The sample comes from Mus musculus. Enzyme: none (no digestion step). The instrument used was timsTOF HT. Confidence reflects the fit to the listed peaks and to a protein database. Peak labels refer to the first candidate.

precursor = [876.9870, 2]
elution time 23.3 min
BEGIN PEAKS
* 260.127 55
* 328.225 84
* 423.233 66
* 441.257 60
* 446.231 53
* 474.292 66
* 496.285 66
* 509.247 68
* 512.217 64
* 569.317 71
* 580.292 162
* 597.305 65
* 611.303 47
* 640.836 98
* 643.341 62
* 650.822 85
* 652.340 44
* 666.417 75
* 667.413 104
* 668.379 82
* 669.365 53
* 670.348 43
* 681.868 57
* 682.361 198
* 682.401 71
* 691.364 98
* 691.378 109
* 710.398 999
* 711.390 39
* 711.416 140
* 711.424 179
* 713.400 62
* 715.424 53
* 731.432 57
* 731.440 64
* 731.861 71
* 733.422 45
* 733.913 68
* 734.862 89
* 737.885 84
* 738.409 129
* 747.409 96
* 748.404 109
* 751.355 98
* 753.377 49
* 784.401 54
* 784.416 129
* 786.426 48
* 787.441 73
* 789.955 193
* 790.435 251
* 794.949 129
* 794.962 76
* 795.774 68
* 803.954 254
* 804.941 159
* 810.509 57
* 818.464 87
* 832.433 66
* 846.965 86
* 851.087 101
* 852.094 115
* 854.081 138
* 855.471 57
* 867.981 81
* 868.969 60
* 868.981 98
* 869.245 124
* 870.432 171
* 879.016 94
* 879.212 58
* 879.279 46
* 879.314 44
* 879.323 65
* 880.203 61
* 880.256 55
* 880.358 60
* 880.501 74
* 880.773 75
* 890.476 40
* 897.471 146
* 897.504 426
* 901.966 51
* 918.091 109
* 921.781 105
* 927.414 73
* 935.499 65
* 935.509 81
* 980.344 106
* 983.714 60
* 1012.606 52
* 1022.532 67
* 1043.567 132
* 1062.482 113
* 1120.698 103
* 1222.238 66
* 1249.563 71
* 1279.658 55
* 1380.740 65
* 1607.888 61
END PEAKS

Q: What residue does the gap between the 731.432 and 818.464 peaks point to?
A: The interval measures 87.032 and matches serine (S), residue mass 87.032.

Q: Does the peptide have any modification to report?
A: Yes, the peptide has acetylation on the N-terminus.

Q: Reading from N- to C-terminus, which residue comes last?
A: That is glutamine (Q).

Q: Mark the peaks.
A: y4 474.292, y6 731.432, y7 818.464, y9 1043.567, b5 597.305, b6 710.398, b8 935.509, b9 1022.532, b11 1279.658, b12 1380.740, b13^2 747.409, b14^2 803.954, b4-NH3 509.247, b5-NH3 580.292, b7-NH3 790.435, b12-H2O^2 681.868, b12-NH3^2 682.361, b13-H2O^2 738.409, b14-H2O^2 794.949, a5 569.317, a6 682.401, parent-H2O^2 867.981, internal TLL 328.225

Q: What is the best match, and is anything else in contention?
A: [Acetyl]-AQQRALPQSKETLLQ
Conf.: 0.99

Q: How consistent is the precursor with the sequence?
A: The calculated value is m/z 876.9838, and the resulting error is +3.7 ppm.

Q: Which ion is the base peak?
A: m/z 710.398: b6, the first 6 residues (AQQRAL), charge 1+.